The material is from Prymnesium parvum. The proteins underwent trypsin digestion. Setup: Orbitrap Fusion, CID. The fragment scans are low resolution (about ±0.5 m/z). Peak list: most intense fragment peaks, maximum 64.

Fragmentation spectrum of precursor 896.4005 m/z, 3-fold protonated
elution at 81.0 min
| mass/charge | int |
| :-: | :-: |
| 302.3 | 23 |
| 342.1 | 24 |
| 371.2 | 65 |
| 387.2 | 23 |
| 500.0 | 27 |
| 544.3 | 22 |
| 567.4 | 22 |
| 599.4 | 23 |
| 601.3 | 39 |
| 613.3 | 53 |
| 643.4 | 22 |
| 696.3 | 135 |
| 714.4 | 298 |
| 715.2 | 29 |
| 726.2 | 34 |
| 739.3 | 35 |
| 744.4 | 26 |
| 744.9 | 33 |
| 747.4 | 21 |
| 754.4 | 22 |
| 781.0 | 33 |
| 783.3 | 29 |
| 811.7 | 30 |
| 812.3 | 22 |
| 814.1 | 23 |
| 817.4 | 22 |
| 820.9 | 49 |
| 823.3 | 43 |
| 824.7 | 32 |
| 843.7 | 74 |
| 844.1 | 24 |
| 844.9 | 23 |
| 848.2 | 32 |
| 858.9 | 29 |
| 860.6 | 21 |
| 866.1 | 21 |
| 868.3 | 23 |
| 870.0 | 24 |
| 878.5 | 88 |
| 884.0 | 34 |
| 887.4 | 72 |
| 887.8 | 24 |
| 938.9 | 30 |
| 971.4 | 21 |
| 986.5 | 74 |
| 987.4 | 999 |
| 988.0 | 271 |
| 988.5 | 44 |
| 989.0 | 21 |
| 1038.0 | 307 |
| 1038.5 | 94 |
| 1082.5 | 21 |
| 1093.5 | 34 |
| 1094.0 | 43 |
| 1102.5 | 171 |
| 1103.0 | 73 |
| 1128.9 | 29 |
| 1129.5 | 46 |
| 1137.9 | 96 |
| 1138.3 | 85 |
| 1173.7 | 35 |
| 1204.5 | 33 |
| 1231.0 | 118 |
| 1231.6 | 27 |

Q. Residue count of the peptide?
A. It has 25 residues.

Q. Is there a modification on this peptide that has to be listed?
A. Yes: carbamidomethylation on C9, carbamidomethylation on C20 and carbamidomethylation on C21.

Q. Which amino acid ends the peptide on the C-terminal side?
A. Residue: arginine (R).

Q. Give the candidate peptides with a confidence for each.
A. LLDAAETPC(cam)ASAPADFAPHC(cam)C(cam)GLSR (confidence 99%)

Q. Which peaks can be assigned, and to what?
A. 342.1 (b3), 613.3 (b6), 714.4 (b7), 715.2 (b7 iso1), 744.4 (y13^2), 823.3 (y15^2), 971.4 (b9), 986.5 (y8), 987.4 (y18^2), 1038.0 (y19^2), 1102.5 (y20^2), 1129.5 (b11), 1137.9 (y21^2), 1173.7 (y22^2), 1231.0 (y23^2)

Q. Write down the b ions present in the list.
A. b3, b6, b7, b9 and b11.

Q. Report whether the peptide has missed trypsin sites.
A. No.

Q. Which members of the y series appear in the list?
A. y8, y13, y15, y18, y19, y20, y21, y22 and y23.

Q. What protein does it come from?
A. SSD domain-containing protein (AB1Y20_002357, A0AB34J942), residues 747 to 771.